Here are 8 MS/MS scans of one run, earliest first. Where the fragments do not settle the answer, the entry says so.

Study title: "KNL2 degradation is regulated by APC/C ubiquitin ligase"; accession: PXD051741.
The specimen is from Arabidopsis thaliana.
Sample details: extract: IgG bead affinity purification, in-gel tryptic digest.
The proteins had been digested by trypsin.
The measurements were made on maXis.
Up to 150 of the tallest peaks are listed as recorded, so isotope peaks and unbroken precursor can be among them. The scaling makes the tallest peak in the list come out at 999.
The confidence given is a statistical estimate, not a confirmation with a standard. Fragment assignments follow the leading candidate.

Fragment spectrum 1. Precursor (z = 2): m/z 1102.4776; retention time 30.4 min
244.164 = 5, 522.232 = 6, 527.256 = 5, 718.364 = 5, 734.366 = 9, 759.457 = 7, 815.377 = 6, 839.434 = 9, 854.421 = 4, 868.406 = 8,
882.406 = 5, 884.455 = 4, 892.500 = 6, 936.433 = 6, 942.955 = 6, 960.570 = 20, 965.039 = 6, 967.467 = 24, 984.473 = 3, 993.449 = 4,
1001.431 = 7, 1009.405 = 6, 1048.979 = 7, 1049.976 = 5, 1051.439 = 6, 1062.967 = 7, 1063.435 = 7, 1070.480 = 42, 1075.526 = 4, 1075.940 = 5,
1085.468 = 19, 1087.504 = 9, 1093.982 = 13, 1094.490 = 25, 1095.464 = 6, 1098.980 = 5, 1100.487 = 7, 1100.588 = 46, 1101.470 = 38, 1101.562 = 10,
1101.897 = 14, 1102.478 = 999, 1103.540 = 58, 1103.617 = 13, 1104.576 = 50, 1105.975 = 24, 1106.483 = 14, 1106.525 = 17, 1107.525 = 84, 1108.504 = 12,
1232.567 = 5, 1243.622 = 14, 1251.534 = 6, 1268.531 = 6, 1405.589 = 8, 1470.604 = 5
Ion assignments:
y7 734.366
y12 1268.531
y13 1405.589
b9 936.433
b14 1470.604
y12-NH3 1251.534
b5-H2O 522.232
parent-CH4SO++ 1070.480
parent-NH3++ 1093.982
parent++ 1102.478
parent-NH3++ isotope 1094.490
Proposed sequence: AYFSATSAHTC[+57.0215]TGDGNAM[+15.9949]VAR
Probability: 60%
Neutral mass: 2202.941 Da

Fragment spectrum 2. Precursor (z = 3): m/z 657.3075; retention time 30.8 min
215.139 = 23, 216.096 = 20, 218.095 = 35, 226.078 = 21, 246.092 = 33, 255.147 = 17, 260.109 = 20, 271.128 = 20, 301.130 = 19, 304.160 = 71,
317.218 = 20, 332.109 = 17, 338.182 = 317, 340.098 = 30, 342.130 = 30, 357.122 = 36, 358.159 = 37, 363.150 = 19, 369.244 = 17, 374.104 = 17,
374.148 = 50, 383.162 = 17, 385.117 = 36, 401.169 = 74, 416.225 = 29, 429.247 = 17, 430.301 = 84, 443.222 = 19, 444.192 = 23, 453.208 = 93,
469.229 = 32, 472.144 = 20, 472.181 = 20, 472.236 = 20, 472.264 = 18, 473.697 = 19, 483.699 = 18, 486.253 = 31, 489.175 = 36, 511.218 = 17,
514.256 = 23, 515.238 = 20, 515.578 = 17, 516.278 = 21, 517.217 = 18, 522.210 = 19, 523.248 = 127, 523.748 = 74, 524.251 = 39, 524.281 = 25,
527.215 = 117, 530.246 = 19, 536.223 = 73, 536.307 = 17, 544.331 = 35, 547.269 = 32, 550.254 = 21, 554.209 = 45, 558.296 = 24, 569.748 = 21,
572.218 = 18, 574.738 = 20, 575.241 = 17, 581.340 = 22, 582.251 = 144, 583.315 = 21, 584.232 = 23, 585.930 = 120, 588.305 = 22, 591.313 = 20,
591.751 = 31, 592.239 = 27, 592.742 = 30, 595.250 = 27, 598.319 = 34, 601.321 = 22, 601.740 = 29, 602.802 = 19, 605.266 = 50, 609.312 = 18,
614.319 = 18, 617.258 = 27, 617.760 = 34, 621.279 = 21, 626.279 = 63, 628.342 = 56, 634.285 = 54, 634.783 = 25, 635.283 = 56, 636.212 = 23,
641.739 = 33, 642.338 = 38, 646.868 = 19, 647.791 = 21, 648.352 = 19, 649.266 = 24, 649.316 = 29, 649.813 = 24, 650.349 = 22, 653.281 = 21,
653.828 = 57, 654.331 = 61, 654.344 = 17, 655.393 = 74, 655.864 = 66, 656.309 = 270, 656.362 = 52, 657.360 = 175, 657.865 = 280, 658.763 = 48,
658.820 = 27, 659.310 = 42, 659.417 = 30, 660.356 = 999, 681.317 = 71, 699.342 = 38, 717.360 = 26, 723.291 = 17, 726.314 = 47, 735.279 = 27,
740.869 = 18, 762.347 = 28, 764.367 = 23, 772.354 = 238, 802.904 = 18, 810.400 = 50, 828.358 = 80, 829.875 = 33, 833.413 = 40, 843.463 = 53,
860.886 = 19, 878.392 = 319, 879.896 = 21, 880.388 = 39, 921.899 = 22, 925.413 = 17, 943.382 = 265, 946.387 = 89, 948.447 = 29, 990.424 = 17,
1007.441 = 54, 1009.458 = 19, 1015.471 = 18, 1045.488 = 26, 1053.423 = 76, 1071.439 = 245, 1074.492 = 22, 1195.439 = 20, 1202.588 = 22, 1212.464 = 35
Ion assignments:
y2 304.160
y4 605.266
y7 946.387
y7++ 473.697
y8 1074.492
y9 1202.588
y10++ 659.310
y12++ 772.354
y13++ 829.875
y14++ 878.392
y14+++ 585.930
b2 215.139
b5 524.281
Proposed sequence: TIPDPEDKKPEDWDER
Probability: 99%
Modified residues: none
Cleavages seen: 10 of 15
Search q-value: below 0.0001
Neutral mass: 1968.901 Da

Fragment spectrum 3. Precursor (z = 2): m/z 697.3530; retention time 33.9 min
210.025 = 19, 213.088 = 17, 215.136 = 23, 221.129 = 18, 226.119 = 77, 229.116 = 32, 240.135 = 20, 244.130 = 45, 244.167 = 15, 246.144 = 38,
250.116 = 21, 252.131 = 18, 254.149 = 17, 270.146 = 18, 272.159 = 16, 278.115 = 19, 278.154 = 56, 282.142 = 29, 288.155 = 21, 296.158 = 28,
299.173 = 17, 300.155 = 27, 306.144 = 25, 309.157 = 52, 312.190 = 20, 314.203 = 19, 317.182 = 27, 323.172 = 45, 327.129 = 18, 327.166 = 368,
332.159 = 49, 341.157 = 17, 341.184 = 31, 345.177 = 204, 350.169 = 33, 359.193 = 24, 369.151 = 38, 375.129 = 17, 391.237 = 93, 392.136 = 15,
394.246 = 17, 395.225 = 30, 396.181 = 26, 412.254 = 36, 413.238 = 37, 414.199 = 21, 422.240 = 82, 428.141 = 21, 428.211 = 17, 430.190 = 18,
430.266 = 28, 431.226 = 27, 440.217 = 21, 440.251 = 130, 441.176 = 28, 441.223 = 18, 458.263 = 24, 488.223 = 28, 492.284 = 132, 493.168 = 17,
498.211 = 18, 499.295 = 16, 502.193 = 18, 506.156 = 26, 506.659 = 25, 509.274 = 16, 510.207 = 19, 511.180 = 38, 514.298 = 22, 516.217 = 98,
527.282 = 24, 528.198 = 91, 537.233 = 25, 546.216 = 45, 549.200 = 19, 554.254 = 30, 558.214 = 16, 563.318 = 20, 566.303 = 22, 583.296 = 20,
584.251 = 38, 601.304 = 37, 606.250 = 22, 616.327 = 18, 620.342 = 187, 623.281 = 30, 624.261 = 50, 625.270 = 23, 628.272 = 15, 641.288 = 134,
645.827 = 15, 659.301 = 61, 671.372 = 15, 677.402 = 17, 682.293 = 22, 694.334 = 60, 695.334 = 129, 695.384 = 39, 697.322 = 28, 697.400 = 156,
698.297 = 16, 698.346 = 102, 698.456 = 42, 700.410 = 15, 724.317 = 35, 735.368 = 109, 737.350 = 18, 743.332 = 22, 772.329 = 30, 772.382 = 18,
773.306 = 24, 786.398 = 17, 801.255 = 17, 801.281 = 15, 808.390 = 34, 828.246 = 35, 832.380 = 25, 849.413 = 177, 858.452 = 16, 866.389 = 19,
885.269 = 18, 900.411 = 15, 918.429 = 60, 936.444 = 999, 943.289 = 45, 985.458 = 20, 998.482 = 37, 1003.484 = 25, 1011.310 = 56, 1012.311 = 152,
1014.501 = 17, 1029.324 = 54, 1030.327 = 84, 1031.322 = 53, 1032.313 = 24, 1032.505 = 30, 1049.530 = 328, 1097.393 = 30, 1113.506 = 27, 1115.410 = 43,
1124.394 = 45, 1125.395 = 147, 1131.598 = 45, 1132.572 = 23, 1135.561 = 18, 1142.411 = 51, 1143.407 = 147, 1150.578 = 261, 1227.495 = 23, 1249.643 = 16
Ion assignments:
y2 278.154
y3 391.237
y4 492.284
y5 563.318
y6 620.342
y7 735.368
y8 849.413
y9 936.444
y10 1049.530
y11 1150.578
y12 1249.643
b3 244.130
b4 345.177
b5 458.263
y8-NH3 832.380
y9-H2O 918.429
y10-NH3 1032.505
y11-H2O 1132.572
y12-H2O++ 616.327
b3-H2O 226.119
b4-H2O 327.166
b5-H2O 440.251
b6-H2O 527.282
b11-H2O 985.458
a4 317.182
a5 430.266
internal SVT-H2O 270.146
internal SVT 288.155
internal ISND 430.190
Proposed sequence: GSVTISNDGATIMK
Probability: 99%
Modified residues: none
Cleavages seen: 11 of 13
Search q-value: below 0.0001
Neutral mass: 1392.691 Da
Apparently also in the isolation window: NYDPDDGLADAPK, 2+, precursor 695.81. Ions: y2 244.167, b2 278.115, y7 671.372, y8 786.398, y10 998.482, y11 1113.506

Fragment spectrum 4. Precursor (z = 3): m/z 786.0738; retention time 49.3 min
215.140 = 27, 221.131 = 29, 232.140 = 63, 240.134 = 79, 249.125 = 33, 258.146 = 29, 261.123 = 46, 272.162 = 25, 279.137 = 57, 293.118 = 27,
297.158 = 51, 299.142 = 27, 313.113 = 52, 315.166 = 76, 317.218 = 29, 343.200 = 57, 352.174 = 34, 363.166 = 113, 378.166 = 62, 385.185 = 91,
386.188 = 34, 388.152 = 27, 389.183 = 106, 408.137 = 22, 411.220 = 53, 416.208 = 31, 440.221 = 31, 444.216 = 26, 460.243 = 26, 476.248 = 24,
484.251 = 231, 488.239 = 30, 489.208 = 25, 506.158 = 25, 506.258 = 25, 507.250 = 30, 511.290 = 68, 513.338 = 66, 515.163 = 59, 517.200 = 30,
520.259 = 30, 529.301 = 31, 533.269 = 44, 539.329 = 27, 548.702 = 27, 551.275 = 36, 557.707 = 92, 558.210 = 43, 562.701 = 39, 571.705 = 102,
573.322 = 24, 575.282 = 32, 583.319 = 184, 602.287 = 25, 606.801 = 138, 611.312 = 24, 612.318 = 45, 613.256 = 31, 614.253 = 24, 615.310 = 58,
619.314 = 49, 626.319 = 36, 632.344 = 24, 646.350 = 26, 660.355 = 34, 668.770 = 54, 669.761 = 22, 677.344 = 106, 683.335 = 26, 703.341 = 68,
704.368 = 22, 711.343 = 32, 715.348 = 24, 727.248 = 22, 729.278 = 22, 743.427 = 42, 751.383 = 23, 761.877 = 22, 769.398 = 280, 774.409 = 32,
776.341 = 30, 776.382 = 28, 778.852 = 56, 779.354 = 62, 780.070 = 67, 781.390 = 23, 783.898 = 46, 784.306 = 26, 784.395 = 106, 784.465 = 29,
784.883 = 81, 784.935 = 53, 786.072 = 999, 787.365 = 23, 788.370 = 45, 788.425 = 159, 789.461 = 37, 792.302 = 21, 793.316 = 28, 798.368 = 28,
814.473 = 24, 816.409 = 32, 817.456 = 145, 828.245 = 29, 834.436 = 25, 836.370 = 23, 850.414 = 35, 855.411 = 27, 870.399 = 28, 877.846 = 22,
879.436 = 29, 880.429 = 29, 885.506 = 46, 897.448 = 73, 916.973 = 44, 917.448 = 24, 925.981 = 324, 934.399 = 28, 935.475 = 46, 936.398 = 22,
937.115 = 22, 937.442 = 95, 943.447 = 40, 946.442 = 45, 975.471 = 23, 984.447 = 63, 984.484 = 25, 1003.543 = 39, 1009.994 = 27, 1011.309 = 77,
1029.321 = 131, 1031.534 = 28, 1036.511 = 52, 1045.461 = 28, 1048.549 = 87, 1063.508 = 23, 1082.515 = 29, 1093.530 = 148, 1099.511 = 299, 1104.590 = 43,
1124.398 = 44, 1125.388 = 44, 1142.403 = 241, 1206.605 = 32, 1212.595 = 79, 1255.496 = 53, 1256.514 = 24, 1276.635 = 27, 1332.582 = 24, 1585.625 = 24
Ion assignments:
y2 232.140
y4 460.243
y7 817.456
y8 1003.543
y9 1104.590
y16++ 925.981
y17+++ 660.355
b2 249.125
b3 378.166
b4 506.258
b12++ 677.344
y10-H2O++ 612.318
y16-H2O++ 916.973
b7-H2O 769.398
b13-NH3++ 761.877
a2 221.131
parent-H2O+++ 780.070
parent+++ 786.072
Proposed sequence: TFEKPSPIQSHTWPFLLDGR
Probability: 90%
Modified residues: none
Cleavages seen: 8 of 19
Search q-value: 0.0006
Neutral mass: 2355.200 Da
Apparently also in the isolation window: FNTIGVSDAISMGTR, 2+, precursor 784.89. Ions: b3 363.166, b4 476.248, b5 533.269, b6 632.344, y8 850.414, y9 937.442, y10 1036.511, y11 1093.530

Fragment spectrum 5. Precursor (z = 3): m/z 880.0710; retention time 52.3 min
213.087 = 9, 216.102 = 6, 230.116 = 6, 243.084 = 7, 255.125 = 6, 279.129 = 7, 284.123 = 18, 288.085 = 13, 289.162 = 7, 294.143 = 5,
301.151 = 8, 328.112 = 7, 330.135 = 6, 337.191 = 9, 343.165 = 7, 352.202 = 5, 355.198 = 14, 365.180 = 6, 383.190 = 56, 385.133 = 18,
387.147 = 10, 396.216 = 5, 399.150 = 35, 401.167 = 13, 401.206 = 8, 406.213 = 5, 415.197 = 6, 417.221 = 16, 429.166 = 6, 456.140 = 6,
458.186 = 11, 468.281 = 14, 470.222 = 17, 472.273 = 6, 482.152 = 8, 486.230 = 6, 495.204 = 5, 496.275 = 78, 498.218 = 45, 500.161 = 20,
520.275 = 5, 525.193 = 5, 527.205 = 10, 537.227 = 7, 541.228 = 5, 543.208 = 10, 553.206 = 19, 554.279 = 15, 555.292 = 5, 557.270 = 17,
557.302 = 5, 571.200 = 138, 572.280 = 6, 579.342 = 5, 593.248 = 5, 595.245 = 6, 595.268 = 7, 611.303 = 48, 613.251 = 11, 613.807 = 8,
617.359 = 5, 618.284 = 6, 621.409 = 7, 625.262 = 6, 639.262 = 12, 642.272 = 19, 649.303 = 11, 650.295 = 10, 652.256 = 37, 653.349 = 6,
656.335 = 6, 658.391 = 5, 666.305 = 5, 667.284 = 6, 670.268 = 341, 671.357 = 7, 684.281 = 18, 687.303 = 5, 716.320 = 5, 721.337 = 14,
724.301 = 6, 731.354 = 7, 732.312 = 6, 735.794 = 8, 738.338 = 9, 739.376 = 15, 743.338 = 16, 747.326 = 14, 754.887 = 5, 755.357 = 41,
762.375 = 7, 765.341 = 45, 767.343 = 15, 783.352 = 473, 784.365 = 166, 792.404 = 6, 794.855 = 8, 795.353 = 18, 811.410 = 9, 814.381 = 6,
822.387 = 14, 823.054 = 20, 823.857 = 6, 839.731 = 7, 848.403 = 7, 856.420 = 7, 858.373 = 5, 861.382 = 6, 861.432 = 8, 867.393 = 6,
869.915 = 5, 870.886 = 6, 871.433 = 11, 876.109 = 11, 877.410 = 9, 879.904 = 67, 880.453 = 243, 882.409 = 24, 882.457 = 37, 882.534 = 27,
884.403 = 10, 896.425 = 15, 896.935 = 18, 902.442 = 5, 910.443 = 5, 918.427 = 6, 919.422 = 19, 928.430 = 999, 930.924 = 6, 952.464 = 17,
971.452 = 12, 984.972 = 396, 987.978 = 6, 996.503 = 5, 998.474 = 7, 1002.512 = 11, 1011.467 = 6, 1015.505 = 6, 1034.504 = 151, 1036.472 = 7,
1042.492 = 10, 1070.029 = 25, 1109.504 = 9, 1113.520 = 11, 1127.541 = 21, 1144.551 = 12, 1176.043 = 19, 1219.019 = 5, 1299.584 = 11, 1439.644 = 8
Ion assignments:
y2 289.162
y4 417.221
y5 554.279
y6 653.349
y8 811.410
y8++ 406.213
y9 971.452
y9++ 486.230
y10 1042.492
y11 1113.520
y11++ 557.270
y13 1299.584
y13++ 650.295
y15++ 721.337
y16++ 794.855
y19++ 928.430
y20++ 984.972
y21++ 1034.504
y22++ 1070.029
y23++ 1127.541
b3 288.085
b4 385.133
b5 500.161
b6 571.200
b7 670.268
b8 783.352
y19-CH4SO++ 896.425
y21-CH4SO++ 1002.512
b5-H2O 482.152
b7-H2O 652.256
b8-H2O 765.341
b10-H2O 919.422
a6 543.208
a7 642.272
a8 755.357
internal DP 213.087
internal PDA 284.123
internal DDP 328.112
internal PDAV 383.190
internal DPDA 399.150
internal PDAVI 496.275
y19-CH4SO++ isotope 896.935
Proposed sequence: GDDPDAVIPGLM[+15.9949]AAGEAAC[+57.0215]ASVHGANR
Probability: 90%
Modified residues: oxidation on M12 and carbamidomethylation on C19
Cleavages seen: 17 of 26
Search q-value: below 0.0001
Neutral mass: 2637.191 Da

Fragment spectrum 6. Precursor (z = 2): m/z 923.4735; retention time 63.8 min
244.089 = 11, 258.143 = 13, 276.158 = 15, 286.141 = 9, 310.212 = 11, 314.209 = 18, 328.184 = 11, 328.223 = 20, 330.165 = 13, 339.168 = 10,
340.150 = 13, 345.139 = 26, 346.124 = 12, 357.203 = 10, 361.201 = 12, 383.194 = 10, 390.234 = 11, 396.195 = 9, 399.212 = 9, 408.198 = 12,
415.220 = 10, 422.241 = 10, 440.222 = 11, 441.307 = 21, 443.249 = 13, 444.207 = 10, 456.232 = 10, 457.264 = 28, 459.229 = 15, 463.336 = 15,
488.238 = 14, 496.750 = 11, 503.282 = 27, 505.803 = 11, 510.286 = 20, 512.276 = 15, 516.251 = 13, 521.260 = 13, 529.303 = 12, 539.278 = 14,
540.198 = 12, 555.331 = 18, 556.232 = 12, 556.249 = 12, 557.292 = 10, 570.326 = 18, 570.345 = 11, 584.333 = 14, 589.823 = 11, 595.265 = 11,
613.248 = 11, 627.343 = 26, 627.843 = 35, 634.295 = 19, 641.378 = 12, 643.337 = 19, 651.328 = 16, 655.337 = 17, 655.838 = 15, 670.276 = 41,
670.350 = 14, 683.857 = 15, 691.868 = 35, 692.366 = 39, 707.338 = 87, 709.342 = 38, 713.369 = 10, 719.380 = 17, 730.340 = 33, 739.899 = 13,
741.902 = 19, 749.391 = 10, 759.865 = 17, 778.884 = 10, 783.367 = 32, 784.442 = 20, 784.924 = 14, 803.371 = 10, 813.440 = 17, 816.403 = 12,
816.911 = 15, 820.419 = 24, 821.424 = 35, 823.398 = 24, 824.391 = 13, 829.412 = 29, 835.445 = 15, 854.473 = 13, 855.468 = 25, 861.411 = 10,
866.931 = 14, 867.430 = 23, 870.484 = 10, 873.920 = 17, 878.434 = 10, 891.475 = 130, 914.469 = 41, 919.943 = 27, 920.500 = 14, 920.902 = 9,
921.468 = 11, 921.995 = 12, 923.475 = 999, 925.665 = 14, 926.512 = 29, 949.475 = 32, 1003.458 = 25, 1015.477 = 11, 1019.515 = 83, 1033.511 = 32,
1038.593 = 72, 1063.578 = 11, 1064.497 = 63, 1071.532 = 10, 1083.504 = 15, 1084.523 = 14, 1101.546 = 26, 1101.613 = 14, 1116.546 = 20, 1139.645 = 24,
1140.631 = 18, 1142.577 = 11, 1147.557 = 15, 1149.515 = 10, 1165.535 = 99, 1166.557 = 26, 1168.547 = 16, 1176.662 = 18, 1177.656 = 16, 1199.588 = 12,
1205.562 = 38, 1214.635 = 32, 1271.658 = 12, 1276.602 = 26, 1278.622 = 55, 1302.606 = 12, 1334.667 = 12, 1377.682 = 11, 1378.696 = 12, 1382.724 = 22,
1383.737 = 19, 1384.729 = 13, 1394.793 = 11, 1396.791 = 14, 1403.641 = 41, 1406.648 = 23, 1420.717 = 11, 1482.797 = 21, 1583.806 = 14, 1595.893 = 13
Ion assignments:
y4 556.249
y5 670.276
y6 783.367
y8 1033.511
y10 1205.562
y11 1276.602
y13++ 759.865
y14++ 816.403
y15++ 866.931
b3 328.223
b4 441.307
b5 570.345
b6 641.378
b8 813.440
b10 1063.578
b11 1176.662
b13++ 719.380
y7-H2O 878.434
b3-H2O 310.212
b13-NH3 1420.717
parent-CH4SO++ 891.475
parent-H2O++ 914.469
parent++ 923.475
y14++ isotope 816.911
y15++ isotope 867.430
b11 isotope 1177.656
Proposed sequence: ITLLEAGDHILNM[+15.9949]FDK
Probability: 90%
Modified residues: oxidation on M13
Cleavages seen: 11 of 15
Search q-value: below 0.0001
Neutral mass: 1844.932 Da

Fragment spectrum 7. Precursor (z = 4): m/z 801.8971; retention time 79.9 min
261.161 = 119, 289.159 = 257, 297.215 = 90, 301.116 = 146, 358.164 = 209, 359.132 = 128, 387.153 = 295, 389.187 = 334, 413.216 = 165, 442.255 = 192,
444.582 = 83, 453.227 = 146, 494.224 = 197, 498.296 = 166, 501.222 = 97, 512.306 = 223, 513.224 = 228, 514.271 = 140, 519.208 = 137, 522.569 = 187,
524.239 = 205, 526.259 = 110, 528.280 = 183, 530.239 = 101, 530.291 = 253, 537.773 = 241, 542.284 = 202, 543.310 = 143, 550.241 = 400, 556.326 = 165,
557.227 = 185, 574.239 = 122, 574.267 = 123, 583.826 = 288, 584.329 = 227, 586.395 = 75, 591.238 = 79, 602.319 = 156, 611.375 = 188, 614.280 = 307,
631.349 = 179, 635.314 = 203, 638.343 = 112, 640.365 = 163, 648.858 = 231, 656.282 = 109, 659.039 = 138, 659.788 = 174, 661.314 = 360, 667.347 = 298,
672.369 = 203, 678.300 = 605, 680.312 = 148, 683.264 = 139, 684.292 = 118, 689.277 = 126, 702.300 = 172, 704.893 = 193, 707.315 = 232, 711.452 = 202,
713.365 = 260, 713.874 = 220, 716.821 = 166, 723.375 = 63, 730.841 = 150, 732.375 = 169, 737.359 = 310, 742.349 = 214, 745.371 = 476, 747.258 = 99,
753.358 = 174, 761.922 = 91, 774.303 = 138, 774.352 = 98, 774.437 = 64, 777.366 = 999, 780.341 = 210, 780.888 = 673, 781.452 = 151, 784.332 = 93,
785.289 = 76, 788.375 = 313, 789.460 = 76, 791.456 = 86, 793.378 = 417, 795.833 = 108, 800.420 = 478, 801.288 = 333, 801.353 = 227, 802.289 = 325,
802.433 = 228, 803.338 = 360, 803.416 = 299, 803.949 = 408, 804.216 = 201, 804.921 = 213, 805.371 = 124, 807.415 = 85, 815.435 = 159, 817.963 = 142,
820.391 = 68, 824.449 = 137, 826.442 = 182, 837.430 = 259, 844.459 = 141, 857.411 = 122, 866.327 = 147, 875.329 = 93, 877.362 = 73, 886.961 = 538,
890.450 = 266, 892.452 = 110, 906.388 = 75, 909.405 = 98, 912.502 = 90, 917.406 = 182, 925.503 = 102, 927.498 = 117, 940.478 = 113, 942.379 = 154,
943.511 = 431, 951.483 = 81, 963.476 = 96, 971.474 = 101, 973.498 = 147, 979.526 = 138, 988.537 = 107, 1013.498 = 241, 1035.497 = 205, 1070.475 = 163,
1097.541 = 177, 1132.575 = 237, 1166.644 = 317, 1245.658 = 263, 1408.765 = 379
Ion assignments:
y7 807.415
y13++ 745.371
y14++ 780.888
y15++ 837.430
y16++ 886.961
y17++ 943.511
b6 702.300
b6-H2O 684.292
Proposed sequence: TQDEEVGDGTTSVIVLAGEM[+15.9949]LHVAEAFLEK
Probability: 60%
Neutral mass: 3203.559 Da

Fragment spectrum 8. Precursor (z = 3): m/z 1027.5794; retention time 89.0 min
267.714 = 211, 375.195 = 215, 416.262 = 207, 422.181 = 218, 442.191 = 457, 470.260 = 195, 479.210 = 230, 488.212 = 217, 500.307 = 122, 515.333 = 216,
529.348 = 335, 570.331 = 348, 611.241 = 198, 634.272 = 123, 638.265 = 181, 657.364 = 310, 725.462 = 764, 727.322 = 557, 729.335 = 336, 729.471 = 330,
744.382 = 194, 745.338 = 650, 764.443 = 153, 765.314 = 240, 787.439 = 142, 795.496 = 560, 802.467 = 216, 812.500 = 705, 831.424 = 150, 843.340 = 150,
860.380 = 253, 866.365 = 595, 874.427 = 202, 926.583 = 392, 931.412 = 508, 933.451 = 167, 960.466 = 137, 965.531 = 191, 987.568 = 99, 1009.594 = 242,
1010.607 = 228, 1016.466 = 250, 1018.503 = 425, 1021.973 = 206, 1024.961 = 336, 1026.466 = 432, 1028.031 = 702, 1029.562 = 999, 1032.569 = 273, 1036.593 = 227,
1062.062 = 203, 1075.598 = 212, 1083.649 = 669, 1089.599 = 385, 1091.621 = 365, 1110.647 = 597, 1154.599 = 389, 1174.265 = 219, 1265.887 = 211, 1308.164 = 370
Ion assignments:
y3 416.262
y4 529.348
y6 729.471
y9 1032.569
y10 1089.599
y20++ 1036.593
b7 795.496
b9 1009.594
b10 1110.647
y7-CH4SO 812.500
Proposed sequence: VQDLLLLDVTPLSLGLETAGGVM[+15.9949]TVLIQR
Probability: 90%
Modified residues: oxidation on M23
Cleavages seen: 8 of 28
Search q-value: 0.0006
Neutral mass: 3079.716 Da